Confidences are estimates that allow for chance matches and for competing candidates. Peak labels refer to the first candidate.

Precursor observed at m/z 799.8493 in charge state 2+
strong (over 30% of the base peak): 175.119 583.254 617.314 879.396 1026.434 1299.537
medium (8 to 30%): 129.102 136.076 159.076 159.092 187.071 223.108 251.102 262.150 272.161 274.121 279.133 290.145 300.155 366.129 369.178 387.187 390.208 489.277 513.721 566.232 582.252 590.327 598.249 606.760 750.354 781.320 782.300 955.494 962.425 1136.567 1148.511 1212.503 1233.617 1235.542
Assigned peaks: 175.12 is y1 +R, 262.15 is y2 +S, 390.21 is y3 +Q, 489.28 is y4 +V, 590.33 is y5 +T, 750.35 is y6 +C[+57.0215], 879.40 is y7 +E, 1026.43 is y8 +M[+15.9949], 513.72 is y8(2+), 1212.50 is y9 +W, 606.76 is y9(2+), 1299.54 is y10 +S, 187.07 is b2 +DA, 300.16 is b3 +I, 387.19 is b4 +S, 1148.51 is y9-CH4SO, 598.25 is y9-NH3(2+), 1235.54 is y10-CH4SO, 369.18 is b4-H2O, 159.08 is a2, 272.16 is a3, 274.12 is int(SW), 159.09 is W immonium
Peptide call: DAISWM[+15.9949]EC[+57.0215]TVQSR - secure, 99%
PTMs: oxidation on M6 and carbamidomethylation on C8; Formula: C65H103N19O24S2; Calculated mass: 1597.6865 Da; Share of listed intensity explained: 60%; Cleavages seen: 11 of 12; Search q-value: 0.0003; Observed mass: 1597.684 Da; Order not shown by the fragments: D1-A2

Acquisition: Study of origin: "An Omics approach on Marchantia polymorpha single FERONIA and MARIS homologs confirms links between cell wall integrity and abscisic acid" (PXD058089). In terms of species, the sample is from Marchantia polymorpha. Conditions of this sample: run type: fraction series; material: thallus with rhizoids; pooled conditions: Tak-1, Tak-2, Mpfer-1, Mpmri-1; extract: strong cation exchange fractionation; fraction: SCX fraction 5. The digesting enzyme was trypsin. These are HCD spectra acquired on Q Exactive Plus.